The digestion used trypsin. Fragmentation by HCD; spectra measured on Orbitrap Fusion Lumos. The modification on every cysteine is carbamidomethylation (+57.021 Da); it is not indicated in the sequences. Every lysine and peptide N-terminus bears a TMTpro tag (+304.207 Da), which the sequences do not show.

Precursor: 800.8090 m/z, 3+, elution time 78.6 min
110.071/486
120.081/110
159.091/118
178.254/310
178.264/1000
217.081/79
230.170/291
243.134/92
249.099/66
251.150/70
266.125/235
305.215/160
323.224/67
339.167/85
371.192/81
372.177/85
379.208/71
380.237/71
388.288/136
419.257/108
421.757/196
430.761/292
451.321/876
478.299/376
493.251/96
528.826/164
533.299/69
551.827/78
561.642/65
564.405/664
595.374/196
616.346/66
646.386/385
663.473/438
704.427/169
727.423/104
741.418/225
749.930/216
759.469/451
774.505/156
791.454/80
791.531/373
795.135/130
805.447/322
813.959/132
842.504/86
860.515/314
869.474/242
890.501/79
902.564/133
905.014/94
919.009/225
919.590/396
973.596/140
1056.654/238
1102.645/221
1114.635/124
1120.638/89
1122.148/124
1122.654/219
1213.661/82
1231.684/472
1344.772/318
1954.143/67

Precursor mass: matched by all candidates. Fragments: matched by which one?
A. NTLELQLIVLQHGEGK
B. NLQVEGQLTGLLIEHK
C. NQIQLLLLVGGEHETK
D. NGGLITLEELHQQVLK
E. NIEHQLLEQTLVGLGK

Option D, NGGLITLEELHQQVLK.

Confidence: 99%
Interpreted peaks:
mz,ion
110.07,immonium H
243.13,int. LE
251.15,int. LH
266.13,int. HQ
305.22,intact tag
372.18,int. LEE
379.21,int. LHQ
419.26,b1
451.32,y1
493.25,int. HQQV
528.83,y6++
533.30,b3
564.41,y2
646.39,b4
663.47,y3
741.42,b11++
759.47,b5
774.51,y4-NH3
791.53,y4
795.14,precursor-NH3+++
805.45,b12++
842.50,b6-H2O
860.52,b6
869.47,b13++
902.56,y5-NH3
919.01,b14++
919.59,y5
973.60,b7
1056.65,y6
1102.65,b8
1231.68,b9
1344.77,b10